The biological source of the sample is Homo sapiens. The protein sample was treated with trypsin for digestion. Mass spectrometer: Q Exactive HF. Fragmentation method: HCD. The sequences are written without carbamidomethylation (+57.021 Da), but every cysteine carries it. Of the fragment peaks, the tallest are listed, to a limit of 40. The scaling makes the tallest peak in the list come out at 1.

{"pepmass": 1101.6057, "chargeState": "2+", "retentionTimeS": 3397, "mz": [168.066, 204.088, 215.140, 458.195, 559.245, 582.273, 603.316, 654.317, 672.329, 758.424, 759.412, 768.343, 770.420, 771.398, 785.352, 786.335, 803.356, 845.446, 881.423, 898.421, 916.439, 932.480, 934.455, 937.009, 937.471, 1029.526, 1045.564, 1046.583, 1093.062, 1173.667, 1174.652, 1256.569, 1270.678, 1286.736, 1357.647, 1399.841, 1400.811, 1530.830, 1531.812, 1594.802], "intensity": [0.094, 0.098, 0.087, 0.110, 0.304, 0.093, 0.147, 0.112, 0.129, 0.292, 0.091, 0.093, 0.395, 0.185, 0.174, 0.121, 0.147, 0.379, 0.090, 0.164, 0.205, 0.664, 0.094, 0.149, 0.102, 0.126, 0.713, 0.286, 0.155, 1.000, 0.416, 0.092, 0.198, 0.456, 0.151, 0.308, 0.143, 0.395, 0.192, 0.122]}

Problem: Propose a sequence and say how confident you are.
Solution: TLDNDIMLIKLSSPATLNSR
P(correct): 0.99

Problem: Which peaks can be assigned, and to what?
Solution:
b2	215.14
b5	559.25
b6-H2O	654.32
b6	672.33
y7	758.42
b7-H2O	785.35
b7-NH3	786.34
b7	803.36
y8	845.45
b8-H2O	898.42
b8	916.44
y9	932.48
y17^2	937.01
b9	1029.53
y10	1045.56
precursor-NH3^2	1093.06
y11	1173.67
y12	1286.74
y13	1399.84

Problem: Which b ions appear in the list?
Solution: b2, b5, b6, b7, b8 and b9.